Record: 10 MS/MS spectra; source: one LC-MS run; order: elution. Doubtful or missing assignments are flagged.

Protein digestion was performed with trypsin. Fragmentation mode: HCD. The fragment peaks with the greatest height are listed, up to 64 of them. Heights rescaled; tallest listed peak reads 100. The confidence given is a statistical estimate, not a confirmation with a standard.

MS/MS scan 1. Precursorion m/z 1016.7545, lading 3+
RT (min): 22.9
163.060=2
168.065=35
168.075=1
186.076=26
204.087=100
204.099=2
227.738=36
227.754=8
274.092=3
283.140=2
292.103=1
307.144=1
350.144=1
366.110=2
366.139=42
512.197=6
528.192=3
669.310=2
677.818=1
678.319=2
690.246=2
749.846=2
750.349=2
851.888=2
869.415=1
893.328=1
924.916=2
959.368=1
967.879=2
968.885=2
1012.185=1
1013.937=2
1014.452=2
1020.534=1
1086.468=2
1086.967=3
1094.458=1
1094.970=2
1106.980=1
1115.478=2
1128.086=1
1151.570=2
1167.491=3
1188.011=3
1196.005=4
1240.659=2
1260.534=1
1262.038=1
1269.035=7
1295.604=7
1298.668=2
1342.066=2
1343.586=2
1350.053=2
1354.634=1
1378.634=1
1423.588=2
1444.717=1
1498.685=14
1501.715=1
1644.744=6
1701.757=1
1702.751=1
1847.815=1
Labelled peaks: [(168.065, "ox HexNAc-2H2O"), (186.076, "ox HexNAc-H2O"), (204.087, "ox HexNAc"), (283.140, "internal PGQ"), (307.144, "y2"), (366.139, "ox HexHexNAc"), (512.197, "ox HexHexNAcFuc"), (528.192, "ox Hex2HexNAc"), (669.310, "y5"), (749.846, "Y1++"), (750.349, "y6-H2O"), (869.415, "y7"), (1094.458, "Y5++"), (1151.570, "y10"), (1295.604, "Y0"), (1498.685, "Y1"), (1644.744, "Y1+Fuc"), (1701.757, "Y2"), (1702.751, "Y2 13C"), (1847.815, "Y2+Fuc")]
Candidate peptides:
- GSPGQTVNFTC[Carbamidomethyl]K plus an N-glycan near 1753 Da; its composition is open 0.90

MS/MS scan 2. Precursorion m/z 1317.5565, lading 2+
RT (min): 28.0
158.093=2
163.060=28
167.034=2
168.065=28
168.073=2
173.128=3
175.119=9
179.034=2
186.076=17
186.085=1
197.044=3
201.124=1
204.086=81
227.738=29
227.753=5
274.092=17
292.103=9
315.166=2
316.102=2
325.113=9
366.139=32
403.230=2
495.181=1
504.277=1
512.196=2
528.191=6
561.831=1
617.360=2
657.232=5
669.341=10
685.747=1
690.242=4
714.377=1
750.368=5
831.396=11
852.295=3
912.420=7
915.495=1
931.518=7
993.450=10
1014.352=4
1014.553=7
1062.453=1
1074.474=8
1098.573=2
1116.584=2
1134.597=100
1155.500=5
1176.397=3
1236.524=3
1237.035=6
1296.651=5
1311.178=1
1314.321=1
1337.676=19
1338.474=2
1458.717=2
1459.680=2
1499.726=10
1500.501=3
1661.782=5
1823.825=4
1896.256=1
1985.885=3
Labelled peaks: [(158.093, "y1-NH3"), (168.065, "ox HexNAc-2H2O"), (173.128, "a2"), (175.119, "y1"), (186.076, "ox HexNAc-H2O"), (201.124, "b2"), (204.086, "ox HexNAc"), (315.166, "b3"), (366.139, "ox HexHexNAc"), (403.230, "y3"), (504.277, "y4"), (528.191, "ox Hex2HexNAc"), (617.360, "y5"), (669.341, "Y2++"), (714.377, "y6-NH3"), (750.368, "Y3++"), (831.396, "Y4++"), (912.420, "Y5++"), (931.518, "Y0"), (1134.597, "Y1"), (1337.676, "Y2"), (1499.726, "Y3"), (1661.782, "Y4"), (1823.825, "Y5")]
Candidate peptides:
- SINLTLDR with an N-glycan of about 1703 Da, composition not settled 0.90

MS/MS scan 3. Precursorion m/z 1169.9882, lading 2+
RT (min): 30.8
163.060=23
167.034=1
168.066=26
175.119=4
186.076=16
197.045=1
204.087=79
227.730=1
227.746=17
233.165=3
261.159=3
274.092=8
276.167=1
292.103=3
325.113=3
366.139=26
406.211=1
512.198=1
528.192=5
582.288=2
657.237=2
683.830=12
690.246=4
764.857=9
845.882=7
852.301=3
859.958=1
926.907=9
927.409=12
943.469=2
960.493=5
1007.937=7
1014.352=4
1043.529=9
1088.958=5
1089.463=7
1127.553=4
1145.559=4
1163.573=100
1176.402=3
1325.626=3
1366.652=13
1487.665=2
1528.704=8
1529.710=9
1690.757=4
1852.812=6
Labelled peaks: [(168.066, "ox HexNAc-2H2O"), (175.119, "y1"), (186.076, "ox HexNAc-H2O"), (204.087, "ox HexNAc"), (233.165, "a2"), (261.159, "b2"), (276.167, "y2"), (366.139, "ox HexHexNAc"), (406.211, "b3-H2O"), (528.192, "ox Hex2HexNAc"), (582.288, "Y1++"), (683.830, "Y2++"), (764.857, "Y3++"), (845.882, "Y4++"), (926.907, "Y5++"), (927.409, "Y5++ 13C"), (960.493, "Y0"), (1163.573, "Y1"), (1366.652, "Y2"), (1528.704, "Y3"), (1529.710, "Y3 13C"), (1690.757, "Y4"), (1852.812, "Y5")]
Candidate peptides:
- FLYNFTR, glycosylated (about 1378 Da of glycan, composition uncertain) 0.90

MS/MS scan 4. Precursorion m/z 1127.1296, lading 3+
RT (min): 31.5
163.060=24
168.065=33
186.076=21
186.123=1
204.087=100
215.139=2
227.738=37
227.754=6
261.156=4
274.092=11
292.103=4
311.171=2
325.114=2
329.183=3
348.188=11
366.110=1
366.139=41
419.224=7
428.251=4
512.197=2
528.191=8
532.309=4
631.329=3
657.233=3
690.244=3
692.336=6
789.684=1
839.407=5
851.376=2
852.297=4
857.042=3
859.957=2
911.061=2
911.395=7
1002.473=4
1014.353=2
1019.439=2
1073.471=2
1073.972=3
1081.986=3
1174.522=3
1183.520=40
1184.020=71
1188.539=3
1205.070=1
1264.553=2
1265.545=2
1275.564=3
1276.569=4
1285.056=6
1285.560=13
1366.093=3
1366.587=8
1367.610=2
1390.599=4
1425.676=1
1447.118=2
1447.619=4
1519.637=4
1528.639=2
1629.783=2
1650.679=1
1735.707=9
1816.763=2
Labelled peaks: [(168.065, "ox HexNAc-2H2O"), (186.076, "ox HexNAc-H2O"), (204.087, "ox HexNAc"), (215.139, "b2"), (261.156, "y2"), (311.171, "b3-H2O"), (329.183, "b3"), (348.188, "y3"), (366.139, "ox HexHexNAc"), (419.224, "y4"), (428.251, "b4"), (528.191, "ox Hex2HexNAc"), (532.309, "y5"), (692.336, "y6"), (839.407, "y7"), (857.042, "Y2+++"), (911.061, "Y3+++"), (911.395, "Y3+++ 13C"), (1002.473, "y8"), (1081.986, "Y0++"), (1183.520, "Y1++"), (1184.020, "Y1++ 13C"), (1188.539, "y10"), (1275.564, "y11"), (1276.569, "y11 13C"), (1285.056, "Y2++"), (1285.560, "Y2++ 13C"), (1366.093, "Y3++"), (1366.587, "Y3++ 13C"), (1390.599, "y12"), (1447.118, "Y4++"), (1447.619, "Y4++ 13C"), (1519.637, "y13"), (1735.707, "y15"), (1816.763, "y16-H2O")]
Candidate peptides:
- ITNVSEEDSGEYFC[Carbamidomethyl]LASNK plus an N-glycan near 1216 Da; its composition is open 0.90

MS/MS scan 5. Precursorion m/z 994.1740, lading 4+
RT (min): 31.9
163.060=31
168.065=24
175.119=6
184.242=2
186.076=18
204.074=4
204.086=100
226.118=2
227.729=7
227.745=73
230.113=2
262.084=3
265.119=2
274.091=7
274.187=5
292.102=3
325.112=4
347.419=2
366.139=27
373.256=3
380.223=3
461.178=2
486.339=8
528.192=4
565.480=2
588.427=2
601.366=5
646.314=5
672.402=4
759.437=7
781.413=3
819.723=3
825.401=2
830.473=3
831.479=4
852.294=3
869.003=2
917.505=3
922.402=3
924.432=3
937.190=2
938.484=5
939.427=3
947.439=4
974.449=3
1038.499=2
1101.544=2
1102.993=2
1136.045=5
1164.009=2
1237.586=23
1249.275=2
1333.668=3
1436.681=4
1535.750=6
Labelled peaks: [(168.065, "ox HexNAc-2H2O"), (175.119, "y1"), (186.076, "ox HexNAc-H2O"), (204.086, "ox HexNAc"), (230.113, "internal QT"), (262.084, "internal TC[Carbamidomethyl]"), (265.119, "b2"), (274.187, "y2"), (366.139, "ox HexHexNAc"), (373.256, "y3"), (380.223, "y7++"), (461.178, "internal C[Carbamidomethyl]TAQ"), (486.339, "y4"), (528.192, "ox Hex2HexNAc"), (601.366, "y5"), (672.402, "y6"), (759.437, "y7"), (825.401, "Y1+++"), (830.473, "y8"), (917.505, "y9"), (922.402, "b8-NH3"), (939.427, "b8"), (1038.499, "b9"), (1101.544, "y11-NH3"), (1136.045, "Y0++"), (1237.586, "Y1++")]
Candidate peptides:
- YTC[Carbamidomethyl]TAQTIVDNSSASADLVVR with an N-glycan of about 1703 Da, composition not settled 0.90

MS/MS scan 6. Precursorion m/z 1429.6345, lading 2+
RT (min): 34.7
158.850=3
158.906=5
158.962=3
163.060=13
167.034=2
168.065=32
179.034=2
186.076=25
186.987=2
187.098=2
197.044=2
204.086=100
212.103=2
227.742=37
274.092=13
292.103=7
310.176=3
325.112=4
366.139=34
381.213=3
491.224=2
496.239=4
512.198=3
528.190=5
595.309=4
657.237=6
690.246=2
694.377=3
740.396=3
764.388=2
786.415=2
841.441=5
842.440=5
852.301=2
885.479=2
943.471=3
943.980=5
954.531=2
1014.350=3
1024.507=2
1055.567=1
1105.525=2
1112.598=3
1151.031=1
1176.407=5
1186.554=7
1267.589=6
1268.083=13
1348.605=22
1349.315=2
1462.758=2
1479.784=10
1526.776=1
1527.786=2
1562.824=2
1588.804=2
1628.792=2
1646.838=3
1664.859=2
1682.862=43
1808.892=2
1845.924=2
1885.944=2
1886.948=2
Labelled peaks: [(168.065, "ox HexNAc-2H2O"), (186.076, "ox HexNAc-H2O"), (204.086, "ox HexNAc"), (212.103, "internal PN"), (310.176, "y2"), (366.139, "ox HexHexNAc"), (381.213, "y3"), (496.239, "y4"), (528.190, "ox Hex2HexNAc"), (595.309, "y5"), (694.377, "y6"), (740.396, "Y0++"), (786.415, "b8"), (841.441, "y7"), (842.440, "y7 13C"), (885.479, "b9"), (943.471, "Y2++"), (943.980, "Y2++ 13C"), (954.531, "y8"), (1024.507, "Y3++"), (1055.567, "y9"), (1105.525, "Y4++"), (1112.598, "y10"), (1186.554, "Y5++"), (1479.784, "Y0"), (1682.862, "Y1"), (1885.944, "Y2"), (1886.948, "Y2 13C")]
Candidate peptides:
- VGPNGTLFVVDAYK carrying about 1378 Da of N-glycan of unsettled composition 0.90

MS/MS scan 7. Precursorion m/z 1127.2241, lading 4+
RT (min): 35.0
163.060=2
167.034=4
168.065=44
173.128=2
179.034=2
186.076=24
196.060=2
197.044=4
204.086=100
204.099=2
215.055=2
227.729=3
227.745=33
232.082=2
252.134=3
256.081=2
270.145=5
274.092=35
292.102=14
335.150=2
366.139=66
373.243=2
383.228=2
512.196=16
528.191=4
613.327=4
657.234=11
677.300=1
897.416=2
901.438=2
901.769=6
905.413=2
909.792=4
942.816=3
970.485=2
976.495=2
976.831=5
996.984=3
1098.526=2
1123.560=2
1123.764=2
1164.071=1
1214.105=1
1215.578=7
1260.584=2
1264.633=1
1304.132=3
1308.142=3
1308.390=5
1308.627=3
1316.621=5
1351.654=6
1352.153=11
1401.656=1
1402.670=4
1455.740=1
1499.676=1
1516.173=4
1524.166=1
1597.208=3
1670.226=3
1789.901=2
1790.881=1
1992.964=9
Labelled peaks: [(168.065, "ox HexNAc-2H2O"), (186.076, "ox HexNAc-H2O"), (204.086, "ox HexNAc"), (274.092, "ox NeuAc-H2O"), (292.102, "ox NeuAc"), (335.150, "y2"), (366.139, "ox HexHexNAc"), (512.196, "ox HexHexNAcFuc"), (528.191, "ox Hex2HexNAc"), (657.234, "ox HexHexNAcNeuAc"), (677.300, "y5"), (905.413, "y7"), (996.984, "Y1++"), (1098.526, "Y2++"), (1215.578, "y10"), (1260.584, "Y4++"), (1316.621, "y11"), (1455.740, "b13"), (1789.901, "Y0"), (1992.964, "Y1")]
Candidate peptides:
- FLN[Glycan:HexNAc5Hex6Fuc1NeuAc2]VTPNVEVNVEC[Carbamidomethyl]R 0.90

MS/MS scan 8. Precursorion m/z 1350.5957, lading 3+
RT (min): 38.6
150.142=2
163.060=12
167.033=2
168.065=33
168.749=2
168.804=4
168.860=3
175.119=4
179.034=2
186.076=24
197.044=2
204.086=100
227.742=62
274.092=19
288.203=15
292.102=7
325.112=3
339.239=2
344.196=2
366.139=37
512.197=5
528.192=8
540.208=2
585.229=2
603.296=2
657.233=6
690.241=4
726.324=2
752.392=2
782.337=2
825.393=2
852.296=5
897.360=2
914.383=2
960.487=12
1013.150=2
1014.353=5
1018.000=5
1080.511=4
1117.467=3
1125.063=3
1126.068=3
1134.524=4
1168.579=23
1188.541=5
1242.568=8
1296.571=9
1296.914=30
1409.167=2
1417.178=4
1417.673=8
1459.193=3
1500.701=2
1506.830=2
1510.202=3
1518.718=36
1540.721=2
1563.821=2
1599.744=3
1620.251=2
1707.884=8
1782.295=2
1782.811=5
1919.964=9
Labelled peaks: [(168.065, "ox HexNAc-2H2O"), (175.119, "y1"), (186.076, "ox HexNAc-H2O"), (204.086, "ox HexNAc"), (288.203, "y2"), (339.239, "internal PLK"), (344.196, "internal PFV"), (366.139, "ox HexHexNAc"), (528.192, "ox Hex2HexNAc"), (585.229, "b5"), (726.324, "y5"), (782.337, "b7-NH3"), (825.393, "y6"), (897.360, "b8-NH3"), (914.383, "b8"), (960.487, "y17++"), (1018.000, "y18++"), (1080.511, "Y2+++"), (1125.063, "y20++"), (1134.524, "Y3+++"), (1168.579, "y9"), (1188.541, "Y4+++"), (1242.568, "Y5+++"), (1417.178, "Y0++"), (1417.673, "Y0++ 13C"), (1518.718, "Y1++"), (1563.821, "y13"), (1620.251, "Y2++"), (1707.884, "y15"), (1782.295, "Y4++"), (1782.811, "Y4++ 13C"), (1919.964, "y17")]
Candidate peptides:
- YSGNYTIDPDGSGPLKPFVVYC[Carbamidomethyl]DIR with an N-glycan of about 1216 Da, composition not settled 0.90

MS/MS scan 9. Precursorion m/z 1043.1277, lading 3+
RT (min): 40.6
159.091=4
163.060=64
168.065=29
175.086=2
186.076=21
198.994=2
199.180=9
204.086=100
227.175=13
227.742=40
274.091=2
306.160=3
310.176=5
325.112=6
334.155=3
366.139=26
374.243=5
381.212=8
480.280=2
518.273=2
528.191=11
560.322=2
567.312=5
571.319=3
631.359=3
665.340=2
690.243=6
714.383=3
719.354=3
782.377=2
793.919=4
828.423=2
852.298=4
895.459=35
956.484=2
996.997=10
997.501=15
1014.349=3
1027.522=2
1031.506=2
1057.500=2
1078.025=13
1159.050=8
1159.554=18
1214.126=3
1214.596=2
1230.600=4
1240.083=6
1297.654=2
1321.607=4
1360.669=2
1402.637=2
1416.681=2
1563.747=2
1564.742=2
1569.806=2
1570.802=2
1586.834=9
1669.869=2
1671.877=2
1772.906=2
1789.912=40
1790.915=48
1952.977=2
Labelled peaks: [(159.091, "imm. W"), (168.065, "ox HexNAc-2H2O"), (186.076, "ox HexNAc-H2O"), (199.180, "a2"), (204.086, "ox HexNAc"), (227.175, "b2"), (306.160, "internal FW-CO"), (310.176, "y2"), (334.155, "internal FW"), (366.139, "ox HexHexNAc"), (374.243, "b3"), (381.212, "y3"), (480.280, "y4"), (518.273, "internal LFWA"), (528.191, "ox Hex2HexNAc"), (560.322, "b4"), (567.312, "y5"), (631.359, "b5"), (714.383, "y6"), (793.919, "Y0++"), (828.423, "y7"), (895.459, "Y1++"), (956.484, "y8"), (996.997, "Y2++"), (997.501, "Y2++ 13C"), (1027.522, "y9"), (1078.025, "Y3++"), (1159.050, "Y4++"), (1159.554, "Y4++ 13C"), (1240.083, "Y5++"), (1360.669, "y11"), (1586.834, "Y0"), (1789.912, "Y1"), (1790.915, "Y1 13C")]
Candidate peptides:
- ILFWAQN[Glycan:HexNAc2Hex7]FSVAYK 0.90

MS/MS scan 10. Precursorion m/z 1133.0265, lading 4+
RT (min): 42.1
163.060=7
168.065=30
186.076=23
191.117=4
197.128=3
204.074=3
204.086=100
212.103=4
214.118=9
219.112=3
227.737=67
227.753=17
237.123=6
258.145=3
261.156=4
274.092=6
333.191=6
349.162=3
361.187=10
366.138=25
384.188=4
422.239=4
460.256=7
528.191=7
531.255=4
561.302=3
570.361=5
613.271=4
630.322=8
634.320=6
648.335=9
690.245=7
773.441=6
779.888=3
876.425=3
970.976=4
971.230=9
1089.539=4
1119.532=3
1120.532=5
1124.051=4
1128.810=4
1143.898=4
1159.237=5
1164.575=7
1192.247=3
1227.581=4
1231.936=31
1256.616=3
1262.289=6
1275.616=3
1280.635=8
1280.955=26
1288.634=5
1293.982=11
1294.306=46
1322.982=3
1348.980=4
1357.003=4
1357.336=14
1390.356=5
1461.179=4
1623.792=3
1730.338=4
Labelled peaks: none made
Candidate peptides: no reliable match